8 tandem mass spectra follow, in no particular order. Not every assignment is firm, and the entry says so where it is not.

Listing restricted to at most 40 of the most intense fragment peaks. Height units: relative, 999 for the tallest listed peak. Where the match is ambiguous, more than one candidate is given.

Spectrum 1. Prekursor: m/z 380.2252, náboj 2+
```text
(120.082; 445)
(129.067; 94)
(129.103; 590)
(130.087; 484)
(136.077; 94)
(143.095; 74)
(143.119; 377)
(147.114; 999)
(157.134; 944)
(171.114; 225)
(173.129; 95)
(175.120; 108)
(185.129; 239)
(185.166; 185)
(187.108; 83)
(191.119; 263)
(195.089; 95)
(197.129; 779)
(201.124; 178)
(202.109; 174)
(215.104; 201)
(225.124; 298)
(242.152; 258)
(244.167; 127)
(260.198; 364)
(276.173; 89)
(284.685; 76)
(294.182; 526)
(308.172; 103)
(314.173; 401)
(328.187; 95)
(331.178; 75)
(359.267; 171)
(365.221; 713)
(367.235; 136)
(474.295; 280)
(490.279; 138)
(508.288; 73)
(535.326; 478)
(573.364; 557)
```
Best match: [Glu->pyro-Glu]-ELGLAFK - 65%
Precursor neutral mass: 758.436 Da
Labelled peaks:
```text
(120.082; 445) [immonium F]
(129.067; 94) [n/a]
(129.103; 590) [y1-H2O]
(130.087; 484) [y1-NH3]
(136.077; 94) [n/a]
(143.095; 74) [n/a]
(143.119; 377) [LG-CO internal]
(147.114; 999) [y1]
(157.134; 944) [LA-CO internal]
(171.114; 225) [LG internal]
(173.129; 95) [n/a]
(175.120; 108) [n/a]
(185.129; 239) [LA internal]
(185.166; 185) [n/a]
(187.108; 83) [n/a]
(191.119; 263) [n/a]
(195.089; 95) [n/a]
(197.129; 779) [a2]
(201.124; 178) [n/a]
(202.109; 174) [n/a]
(215.104; 201) [n/a]
(225.124; 298) [b2]
(242.152; 258) [GLA internal]
(244.167; 127) [n/a]
(260.198; 364) [n/a]
(276.173; 89) [y2-H2O]
(284.685; 76) [n/a]
(294.182; 526) [y2]
(308.172; 103) [n/a]
(314.173; 401) [n/a]
(328.187; 95) [n/a]
(331.178; 75) [n/a]
(359.267; 171) [n/a]
(365.221; 713) [y3]
(367.235; 136) [n/a]
(474.295; 280) [n/a]
(490.279; 138) [n/a]
(508.288; 73) [n/a]
(535.326; 478) [y5]
(573.364; 557) [n/a]
```

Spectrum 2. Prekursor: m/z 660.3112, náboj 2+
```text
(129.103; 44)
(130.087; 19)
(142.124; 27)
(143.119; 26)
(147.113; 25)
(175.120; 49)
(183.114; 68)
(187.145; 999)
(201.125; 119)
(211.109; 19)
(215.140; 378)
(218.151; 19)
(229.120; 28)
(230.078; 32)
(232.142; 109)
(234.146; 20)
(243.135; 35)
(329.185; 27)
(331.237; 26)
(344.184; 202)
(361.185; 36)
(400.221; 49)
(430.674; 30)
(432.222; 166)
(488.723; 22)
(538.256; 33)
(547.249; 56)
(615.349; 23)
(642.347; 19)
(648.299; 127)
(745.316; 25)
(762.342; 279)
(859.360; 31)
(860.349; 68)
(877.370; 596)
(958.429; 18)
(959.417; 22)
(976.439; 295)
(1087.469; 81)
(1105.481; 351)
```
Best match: TIEVN[Deamidated]NTDAEGR - 98%
Explained intensity: 91%; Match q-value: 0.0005; Precursor neutral mass: 1318.608 Da
Labelled peaks:
```text
(129.103; 44) [n/a]
(130.087; 19) [n/a]
(142.124; 27) [n/a]
(143.119; 26) [n/a]
(147.113; 25) [n/a]
(175.120; 49) [y1]
(183.114; 68) [n/a]
(187.145; 999) [a2]
(201.125; 119) [EV-CO internal]
(211.109; 19) [EV-H2O internal]
(215.140; 378) [b2]
(218.151; 19) [n/a]
(229.120; 28) [EV internal]
(230.078; 32) [N[Deamidated]N internal]
(232.142; 109) [y2]
(234.146; 20) [n/a]
(243.135; 35) [IE internal]
(329.185; 27) [n/a]
(331.237; 26) [n/a]
(344.184; 202) [b3]
(361.185; 36) [y3]
(400.221; 49) [n/a]
(430.674; 30) [y8-NH3^2]
(432.222; 166) [y4]
(488.723; 22) [y9^2]
(538.256; 33) [n/a]
(547.249; 56) [y5]
(615.349; 23) [n/a]
(642.347; 19) [n/a]
(648.299; 127) [y6]
(745.316; 25) [y7-NH3]
(762.342; 279) [y7]
(859.360; 31) [y8-H2O]
(860.349; 68) [y8-NH3]
(877.370; 596) [y8]
(958.429; 18) [y9-H2O]
(959.417; 22) [y9-NH3]
(976.439; 295) [y9]
(1087.469; 81) [y10-H2O]
(1105.481; 351) [y10]
```

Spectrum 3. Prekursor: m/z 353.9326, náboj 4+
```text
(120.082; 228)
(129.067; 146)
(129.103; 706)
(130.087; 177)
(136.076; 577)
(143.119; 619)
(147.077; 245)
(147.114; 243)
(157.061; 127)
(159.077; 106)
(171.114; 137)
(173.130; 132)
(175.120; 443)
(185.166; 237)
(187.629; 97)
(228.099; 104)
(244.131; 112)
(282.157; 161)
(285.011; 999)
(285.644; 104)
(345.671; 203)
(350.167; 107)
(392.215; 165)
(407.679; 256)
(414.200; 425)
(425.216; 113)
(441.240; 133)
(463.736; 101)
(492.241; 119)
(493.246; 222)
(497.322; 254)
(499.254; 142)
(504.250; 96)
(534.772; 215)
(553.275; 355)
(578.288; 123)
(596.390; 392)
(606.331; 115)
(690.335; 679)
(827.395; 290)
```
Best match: AVSSAAVHHQSYR - 99%
Explained intensity: 44%; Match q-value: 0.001; Precursor neutral mass: 1411.701 Da
Labelled peaks:
```text
(120.082; 228) [n/a]
(129.067; 146) [n/a]
(129.103; 706) [n/a]
(130.087; 177) [n/a]
(136.076; 577) [immonium Y]
(143.119; 619) [a2]
(147.077; 245) [n/a]
(147.114; 243) [n/a]
(157.061; 127) [n/a]
(159.077; 106) [SA internal]
(171.114; 137) [b2]
(173.130; 132) [n/a]
(175.120; 443) [y1]
(185.166; 237) [n/a]
(187.629; 97) [n/a]
(228.099; 104) [n/a]
(244.131; 112) [n/a]
(282.157; 161) [n/a]
(285.011; 999) [n/a]
(285.644; 104) [n/a]
(345.671; 203) [y5^2]
(350.167; 107) [n/a]
(392.215; 165) [n/a]
(407.679; 256) [n/a]
(414.200; 425) [y6^2]
(425.216; 113) [y3]
(441.240; 133) [n/a]
(463.736; 101) [y7^2]
(492.241; 119) [n/a]
(493.246; 222) [n/a]
(497.322; 254) [n/a]
(499.254; 142) [y8^2]
(504.250; 96) [n/a]
(534.772; 215) [y9^2]
(553.275; 355) [y4]
(578.288; 123) [y10^2]
(596.390; 392) [n/a]
(606.331; 115) [n/a]
(690.335; 679) [y5]
(827.395; 290) [y6]
```

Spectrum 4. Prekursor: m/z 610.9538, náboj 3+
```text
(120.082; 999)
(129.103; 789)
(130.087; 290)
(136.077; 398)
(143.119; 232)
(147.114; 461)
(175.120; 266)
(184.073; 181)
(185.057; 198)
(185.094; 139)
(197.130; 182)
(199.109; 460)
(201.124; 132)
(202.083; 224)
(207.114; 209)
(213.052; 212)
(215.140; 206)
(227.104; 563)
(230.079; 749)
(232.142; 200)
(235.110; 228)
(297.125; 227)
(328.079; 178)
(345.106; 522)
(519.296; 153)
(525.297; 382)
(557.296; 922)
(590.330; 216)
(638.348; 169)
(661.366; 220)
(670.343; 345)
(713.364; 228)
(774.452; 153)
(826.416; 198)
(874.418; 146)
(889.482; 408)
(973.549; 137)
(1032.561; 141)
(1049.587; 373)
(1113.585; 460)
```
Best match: NDDFPEPSGYMK[Carbamidomethyl]FVK - 30%; else NDDFPEPSGYM[Carbamidomethyl]KFVK - 10%
Positional isomers that this scan does not fully resolve.
Precursor neutral mass: 1829.840 Da
Labelled peaks under the best match:
```text
(120.082; 999) [immonium F]
(129.103; 789) [y1-H2O]
(130.087; 290) [y1-NH3]
(136.077; 398) [immonium Y]
(143.119; 232) [n/a]
(147.114; 461) [y1]
(175.120; 266) [n/a]
(184.073; 181) [n/a]
(185.057; 198) [n/a]
(185.094; 139) [PS internal]
(197.130; 182) [y3^2]
(199.109; 460) [PE-CO internal]
(201.124; 132) [n/a]
(202.083; 224) [a2]
(207.114; 209) [n/a]
(213.052; 212) [b2-NH3]
(215.140; 206) [n/a]
(227.104; 563) [PE internal]
(230.079; 749) [b2]
(232.142; 200) [n/a]
(235.110; 228) [n/a]
(297.125; 227) [n/a]
(328.079; 178) [b3-NH3]
(345.106; 522) [b3]
(519.296; 153) [n/a]
(525.297; 382) [n/a]
(557.296; 922) [y9^2]
(590.330; 216) [n/a]
(638.348; 169) [n/a]
(661.366; 220) [n/a]
(670.343; 345) [y11^2]
(713.364; 228) [n/a]
(774.452; 153) [n/a]
(826.416; 198) [n/a]
(874.418; 146) [n/a]
(889.482; 408) [n/a]
(973.549; 137) [n/a]
(1032.561; 141) [n/a]
(1049.587; 373) [n/a]
(1113.585; 460) [y9]
```

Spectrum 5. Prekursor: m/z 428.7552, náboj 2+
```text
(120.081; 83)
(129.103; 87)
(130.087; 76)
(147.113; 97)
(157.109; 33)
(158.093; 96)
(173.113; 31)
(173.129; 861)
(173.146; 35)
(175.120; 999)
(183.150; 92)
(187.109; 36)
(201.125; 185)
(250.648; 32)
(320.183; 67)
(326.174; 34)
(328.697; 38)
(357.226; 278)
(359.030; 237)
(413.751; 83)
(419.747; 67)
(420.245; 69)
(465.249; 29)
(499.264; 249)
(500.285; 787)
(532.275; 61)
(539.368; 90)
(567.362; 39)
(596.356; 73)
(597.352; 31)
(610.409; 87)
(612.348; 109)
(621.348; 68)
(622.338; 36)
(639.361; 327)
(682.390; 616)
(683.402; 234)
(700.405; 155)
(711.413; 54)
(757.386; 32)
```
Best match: RVTTE[Dehydrated]IR - 25%; else RVTT[Dehydrated]EIR - 20%; else SIRPLDR - 15%
Precursor neutral mass: 855.496 Da
Labelled peaks under the best match:
```text
(120.081; 83) [n/a]
(129.103; 87) [n/a]
(130.087; 76) [n/a]
(147.113; 97) [n/a]
(157.109; 33) [y1-H2O]
(158.093; 96) [y1-NH3]
(173.113; 31) [n/a]
(173.129; 861) [VT-CO internal]
(173.146; 35) [n/a]
(175.120; 999) [y1]
(183.150; 92) [n/a]
(187.109; 36) [n/a]
(201.125; 185) [VT internal]
(250.648; 32) [y4^2]
(320.183; 67) [n/a]
(326.174; 34) [TE[Dehydrated]I internal]
(328.697; 38) [n/a]
(357.226; 278) [b3]
(359.030; 237) [n/a]
(413.751; 83) [n/a]
(419.747; 67) [precursor-H2O^2]
(420.245; 69) [precursor-NH3^2]
(465.249; 29) [n/a]
(499.264; 249) [n/a]
(500.285; 787) [y4]
(532.275; 61) [n/a]
(539.368; 90) [n/a]
(567.362; 39) [n/a]
(596.356; 73) [n/a]
(597.352; 31) [n/a]
(610.409; 87) [n/a]
(612.348; 109) [n/a]
(621.348; 68) [n/a]
(622.338; 36) [n/a]
(639.361; 327) [n/a]
(682.390; 616) [b6]
(683.402; 234) [n/a]
(700.405; 155) [y6]
(711.413; 54) [n/a]
(757.386; 32) [n/a]
```

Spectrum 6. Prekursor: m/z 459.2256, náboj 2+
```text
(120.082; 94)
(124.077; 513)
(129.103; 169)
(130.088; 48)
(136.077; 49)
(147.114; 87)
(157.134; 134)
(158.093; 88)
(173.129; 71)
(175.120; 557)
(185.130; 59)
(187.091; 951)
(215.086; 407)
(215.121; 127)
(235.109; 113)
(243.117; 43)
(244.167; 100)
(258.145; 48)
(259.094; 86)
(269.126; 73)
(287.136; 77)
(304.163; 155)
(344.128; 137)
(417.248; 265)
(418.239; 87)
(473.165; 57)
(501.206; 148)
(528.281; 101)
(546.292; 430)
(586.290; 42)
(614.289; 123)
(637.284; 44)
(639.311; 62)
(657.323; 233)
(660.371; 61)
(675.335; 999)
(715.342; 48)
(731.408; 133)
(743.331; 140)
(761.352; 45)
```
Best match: M[Oxidation]LE[Dehydrated]EIER - 40%
Precursor neutral mass: 916.437 Da
Labelled peaks:
```text
(120.082; 94) [n/a]
(124.077; 513) [n/a]
(129.103; 169) [n/a]
(130.088; 48) [n/a]
(136.077; 49) [n/a]
(147.114; 87) [n/a]
(157.134; 134) [n/a]
(158.093; 88) [y1-NH3]
(173.129; 71) [n/a]
(175.120; 557) [y1]
(185.130; 59) [n/a]
(187.091; 951) [n/a]
(215.086; 407) [n/a]
(215.121; 127) [n/a]
(235.109; 113) [n/a]
(243.117; 43) [b2-H2O]
(244.167; 100) [n/a]
(258.145; 48) [n/a]
(259.094; 86) [n/a]
(269.126; 73) [n/a]
(287.136; 77) [y2-NH3]
(304.163; 155) [y2]
(344.128; 137) [n/a]
(417.248; 265) [y3]
(418.239; 87) [n/a]
(473.165; 57) [n/a]
(501.206; 148) [b4]
(528.281; 101) [y4-H2O]
(546.292; 430) [y4]
(586.290; 42) [a5]
(614.289; 123) [b5]
(637.284; 44) [n/a]
(639.311; 62) [y5-H2O]
(657.323; 233) [y5]
(660.371; 61) [n/a]
(675.335; 999) [n/a]
(715.342; 48) [a6]
(731.408; 133) [n/a]
(743.331; 140) [b6]
(761.352; 45) [n/a]
```

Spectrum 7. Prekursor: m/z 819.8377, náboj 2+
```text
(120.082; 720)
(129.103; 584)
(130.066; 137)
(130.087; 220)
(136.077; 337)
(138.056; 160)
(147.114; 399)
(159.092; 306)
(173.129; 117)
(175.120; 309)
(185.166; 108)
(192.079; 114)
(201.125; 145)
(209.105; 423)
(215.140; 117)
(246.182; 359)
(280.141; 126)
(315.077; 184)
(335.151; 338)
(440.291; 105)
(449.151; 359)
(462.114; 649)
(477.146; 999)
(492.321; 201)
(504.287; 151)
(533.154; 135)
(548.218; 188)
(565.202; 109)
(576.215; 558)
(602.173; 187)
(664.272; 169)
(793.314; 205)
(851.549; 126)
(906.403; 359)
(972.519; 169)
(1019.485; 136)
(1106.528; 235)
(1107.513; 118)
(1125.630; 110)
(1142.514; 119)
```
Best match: C[Carbamidomethyl]GN[Ammonia-loss]M[Oxidation]ASILEVDDC[Carbamidomethyl]R - 70%
Precursor neutral mass: 1637.661 Da
Labelled peaks:
```text
(120.082; 720) [n/a]
(129.103; 584) [n/a]
(130.066; 137) [n/a]
(130.087; 220) [n/a]
(136.077; 337) [n/a]
(138.056; 160) [n/a]
(147.114; 399) [n/a]
(159.092; 306) [n/a]
(173.129; 117) [n/a]
(175.120; 309) [y1]
(185.166; 108) [n/a]
(192.079; 114) [n/a]
(201.125; 145) [n/a]
(209.105; 423) [n/a]
(215.140; 117) [n/a]
(246.182; 359) [n/a]
(280.141; 126) [n/a]
(315.077; 184) [b3]
(335.151; 338) [y2]
(440.291; 105) [n/a]
(449.151; 359) [n/a]
(462.114; 649) [b4]
(477.146; 999) [n/a]
(492.321; 201) [n/a]
(504.287; 151) [n/a]
(533.154; 135) [b5]
(548.218; 188) [n/a]
(565.202; 109) [y4]
(576.215; 558) [n/a]
(602.173; 187) [b6-H2O]
(664.272; 169) [y5]
(793.314; 205) [y6]
(851.549; 126) [n/a]
(906.403; 359) [y7]
(972.519; 169) [n/a]
(1019.485; 136) [y8]
(1106.528; 235) [y9]
(1107.513; 118) [n/a]
(1125.630; 110) [n/a]
(1142.514; 119) [n/a]
```

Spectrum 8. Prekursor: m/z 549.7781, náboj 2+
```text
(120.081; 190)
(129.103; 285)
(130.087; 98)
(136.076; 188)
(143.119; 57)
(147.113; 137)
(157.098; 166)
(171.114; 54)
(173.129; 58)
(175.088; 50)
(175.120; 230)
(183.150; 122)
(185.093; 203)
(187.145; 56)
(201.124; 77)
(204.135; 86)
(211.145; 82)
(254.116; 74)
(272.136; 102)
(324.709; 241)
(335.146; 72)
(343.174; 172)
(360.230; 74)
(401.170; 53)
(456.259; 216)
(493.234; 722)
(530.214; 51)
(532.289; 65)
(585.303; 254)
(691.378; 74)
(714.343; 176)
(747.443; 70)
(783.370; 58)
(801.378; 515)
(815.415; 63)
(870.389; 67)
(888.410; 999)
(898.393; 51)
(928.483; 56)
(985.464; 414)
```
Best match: IPSSEEIAD[Dehydrated]R - 90%
Explained intensity: 67%; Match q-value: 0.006; Precursor neutral mass: 1097.542 Da
Labelled peaks:
```text
(120.081; 190) [n/a]
(129.103; 285) [n/a]
(130.087; 98) [n/a]
(136.076; 188) [n/a]
(143.119; 57) [n/a]
(147.113; 137) [n/a]
(157.098; 166) [PS-CO internal]
(171.114; 54) [n/a]
(173.129; 58) [n/a]
(175.088; 50) [n/a]
(175.120; 230) [y1]
(183.150; 122) [a2]
(185.093; 203) [PS internal]
(187.145; 56) [n/a]
(201.124; 77) [n/a]
(204.135; 86) [n/a]
(211.145; 82) [b2]
(254.116; 74) [n/a]
(272.136; 102) [y2]
(324.709; 241) [n/a]
(335.146; 72) [n/a]
(343.174; 172) [y3]
(360.230; 74) [n/a]
(401.170; 53) [PSSE internal]
(456.259; 216) [y4]
(493.234; 722) [y9^2]
(530.214; 51) [PSSEE internal]
(532.289; 65) [n/a]
(585.303; 254) [y5]
(691.378; 74) [n/a]
(714.343; 176) [y6]
(747.443; 70) [n/a]
(783.370; 58) [y7-H2O]
(801.378; 515) [y7]
(815.415; 63) [n/a]
(870.389; 67) [n/a]
(888.410; 999) [y8]
(898.393; 51) [n/a]
(928.483; 56) [n/a]
(985.464; 414) [y9]
```

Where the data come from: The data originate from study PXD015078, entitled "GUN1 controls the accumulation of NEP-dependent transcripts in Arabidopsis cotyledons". Sample species: Arabidopsis thaliana. The peptides come from proteins digested with trypsin. Data were collected on Q Exactive.